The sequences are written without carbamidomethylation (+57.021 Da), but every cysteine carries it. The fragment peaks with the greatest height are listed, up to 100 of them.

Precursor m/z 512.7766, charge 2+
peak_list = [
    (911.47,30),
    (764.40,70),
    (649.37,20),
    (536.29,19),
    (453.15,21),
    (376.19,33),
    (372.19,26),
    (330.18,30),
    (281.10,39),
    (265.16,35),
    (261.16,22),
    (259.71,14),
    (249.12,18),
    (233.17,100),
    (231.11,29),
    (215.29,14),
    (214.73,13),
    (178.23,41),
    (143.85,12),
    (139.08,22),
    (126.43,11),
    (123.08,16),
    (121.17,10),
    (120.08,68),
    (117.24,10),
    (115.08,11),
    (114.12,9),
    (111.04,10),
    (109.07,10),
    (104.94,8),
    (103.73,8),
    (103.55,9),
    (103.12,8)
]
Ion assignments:
y4: 536.29
y5: 649.37
y7: 911.47
b2: 261.16
b3: 376.19
b6: 764.40
y3-NH3: 372.19
a2: 233.17
imm. F: 120.08
Putative peptide: LFDIFQNK
Assignment confidence: 99%
Mods: none
Elemental formula: C49H73N11O13
Calculated mass: 1023.5389 Da
Cleavages seen: 5 of 7
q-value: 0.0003
Taxon: Plasmodium berghei

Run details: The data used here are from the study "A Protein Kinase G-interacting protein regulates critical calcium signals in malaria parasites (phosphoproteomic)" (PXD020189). Species of origin: Plasmodium berghei ANKA. Sample details: strain: ANKA. enzyme=trypsin. Acquisition instrument: Orbitrap Fusion Lumos.